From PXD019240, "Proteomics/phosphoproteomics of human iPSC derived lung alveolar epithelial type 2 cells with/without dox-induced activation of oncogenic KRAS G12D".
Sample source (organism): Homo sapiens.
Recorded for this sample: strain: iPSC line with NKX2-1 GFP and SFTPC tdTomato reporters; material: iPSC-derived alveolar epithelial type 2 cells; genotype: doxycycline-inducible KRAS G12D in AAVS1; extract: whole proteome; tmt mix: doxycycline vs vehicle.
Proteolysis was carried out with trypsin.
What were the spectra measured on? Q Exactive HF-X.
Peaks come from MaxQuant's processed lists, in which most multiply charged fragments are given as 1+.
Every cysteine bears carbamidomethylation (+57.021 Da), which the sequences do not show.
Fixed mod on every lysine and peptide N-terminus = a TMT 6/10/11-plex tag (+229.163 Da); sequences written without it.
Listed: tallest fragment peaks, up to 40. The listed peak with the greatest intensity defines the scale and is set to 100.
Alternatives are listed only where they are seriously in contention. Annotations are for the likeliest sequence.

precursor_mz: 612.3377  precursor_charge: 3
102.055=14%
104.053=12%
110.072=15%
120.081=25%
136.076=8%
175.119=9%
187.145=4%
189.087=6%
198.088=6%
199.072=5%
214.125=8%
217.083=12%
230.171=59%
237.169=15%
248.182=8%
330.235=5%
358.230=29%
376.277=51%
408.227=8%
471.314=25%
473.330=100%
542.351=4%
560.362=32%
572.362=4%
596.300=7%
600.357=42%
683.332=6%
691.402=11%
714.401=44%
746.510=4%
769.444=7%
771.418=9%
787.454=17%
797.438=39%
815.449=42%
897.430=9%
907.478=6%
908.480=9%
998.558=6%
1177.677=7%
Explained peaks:
102.055  immonium E
104.053  immonium M
189.087  int SE-CO
199.072  int SE-H2O
217.083  int SE
230.171  cleaved tag
237.169  y2++
330.235  a1
358.230  b1
376.277  y1
471.314  b2
473.330  y2
542.351  y3-H2O
560.362  y3
572.362  a3
600.357  b3
691.402  y4
714.401  b4
787.454  a5
797.438  b5-H2O
815.449  b5
907.478  y6
Possible sequences:
* QLENTISEMSPK, near certain
Mods: only the fixed ones
Formula: C73[13C]8H137N17[15N]2O26S
Explained intensity: 79%
Bonds covered: 10 of 11
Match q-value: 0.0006
From protein: Sickle tail protein homolog (KIAA1217, Q5T5P2)
Organism: Homo sapiens
Order not fixed by the main ion series: S7-E8